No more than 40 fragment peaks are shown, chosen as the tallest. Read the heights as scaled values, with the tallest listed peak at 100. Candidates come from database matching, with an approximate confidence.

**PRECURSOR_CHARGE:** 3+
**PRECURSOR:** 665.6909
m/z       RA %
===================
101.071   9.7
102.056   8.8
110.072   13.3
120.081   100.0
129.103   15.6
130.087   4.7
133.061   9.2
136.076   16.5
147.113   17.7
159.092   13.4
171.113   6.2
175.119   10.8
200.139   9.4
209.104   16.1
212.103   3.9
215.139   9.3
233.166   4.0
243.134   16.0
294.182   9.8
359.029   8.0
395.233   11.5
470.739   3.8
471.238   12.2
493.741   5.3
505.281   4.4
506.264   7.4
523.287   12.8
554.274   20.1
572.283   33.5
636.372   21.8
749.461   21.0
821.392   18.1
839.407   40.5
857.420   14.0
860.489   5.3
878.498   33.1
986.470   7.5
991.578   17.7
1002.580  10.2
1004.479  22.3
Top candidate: HAYVTPTSFLELLQTFK
Conf.: high, 99%
Alternatives: -
Modified residues: none; Molecular formula: C95H143N21O26; Theoretical neutral mass: 1994.0513 Da; Cleavages seen: 12 of 16; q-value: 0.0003; Protein match: Dynein heavy chain, putative (Tb10.70.1720, Q38B68); Taxon: Trypanosoma brucei; Order taken from the database: H1-A2, Y3-V4, P6-S8
Assigned peaks: 120.081 (F immonium), 839.407 (b8-H2O), 572.283 (b5), 878.498 (y7), 1004.479 (b9), 636.372 (y5), 749.461 (y6), 554.274 (b5-H2O), 147.113 (y1), 991.578 (y8), 136.076 (Y immonium), 209.104 (b2), 243.134 (internal LE), 129.103 (y1-H2O), 857.420 (b8), 110.072 (H immonium), 523.287 (y4), 471.238 (b4), 395.233 (y3), 294.182 (y2), 101.071 (Q immonium), 215.139 (internal LE-CO), 102.056 (E immonium), 986.470 (b9-H2O), 506.264 (y4-NH3), 493.741 (b9-H2O++), 860.489 (y7-H2O), 130.087 (y1-NH3), 505.281 (y4-H2O)

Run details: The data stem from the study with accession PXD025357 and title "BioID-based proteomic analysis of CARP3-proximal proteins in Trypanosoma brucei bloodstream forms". The sample was taken from Trypanosoma brucei. Sample details: material: cells; time: bloodstream form. enzyme=trypsin. MS/MS acquired on Q Exactive. Peaks come from MaxQuant's processed lists, in which most multiply charged fragments are given as 1+.